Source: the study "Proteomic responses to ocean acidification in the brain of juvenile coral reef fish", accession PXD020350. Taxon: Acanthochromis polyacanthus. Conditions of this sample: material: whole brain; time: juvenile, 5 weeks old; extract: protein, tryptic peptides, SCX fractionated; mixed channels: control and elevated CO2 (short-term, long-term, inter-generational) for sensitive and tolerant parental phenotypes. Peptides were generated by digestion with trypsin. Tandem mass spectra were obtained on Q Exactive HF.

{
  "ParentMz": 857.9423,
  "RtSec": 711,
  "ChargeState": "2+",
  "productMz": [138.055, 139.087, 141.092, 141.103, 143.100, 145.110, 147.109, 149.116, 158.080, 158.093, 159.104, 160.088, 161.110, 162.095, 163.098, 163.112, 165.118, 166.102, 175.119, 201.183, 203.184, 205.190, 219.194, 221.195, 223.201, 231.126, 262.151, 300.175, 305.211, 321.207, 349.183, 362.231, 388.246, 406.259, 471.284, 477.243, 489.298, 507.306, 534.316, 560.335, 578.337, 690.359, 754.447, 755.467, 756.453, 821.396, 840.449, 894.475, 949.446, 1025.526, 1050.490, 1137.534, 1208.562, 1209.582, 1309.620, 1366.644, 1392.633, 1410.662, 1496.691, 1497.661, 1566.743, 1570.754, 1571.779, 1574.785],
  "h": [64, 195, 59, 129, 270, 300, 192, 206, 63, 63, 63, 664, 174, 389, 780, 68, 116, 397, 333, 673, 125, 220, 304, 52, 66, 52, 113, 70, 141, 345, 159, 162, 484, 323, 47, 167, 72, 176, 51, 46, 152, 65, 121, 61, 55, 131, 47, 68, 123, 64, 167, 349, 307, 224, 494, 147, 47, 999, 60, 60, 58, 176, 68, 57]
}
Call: (+304.21)-TTASTQMNVQSSR
Assignment confidence: 90%
Mods: an iTRAQ 8-plex tag on the N-terminus
Precursor error: +4.5 ppm
Bonds covered: 11 of 12
Precursor neutral mass: 1713.870 Da
Residues the ladder does not order: N8-V9
Fragment assignments: 1309.620 is y12, 1137.534 is y10, 175.119 is y1, 406.259 is b1, 1208.562 is y11, 507.306 is b2, 477.243 is y4, 1050.490 is y9, 349.183 is y3, 578.337 is b3, 305.211 is tag ion, 821.396 is y7, 949.446 is y8, 262.151 is y2, 489.298 is b2-H2O, 894.475 is b6, 690.359 is y6, 1025.526 is b7, 158.093 is y1-NH3, 560.335 is b3-H2O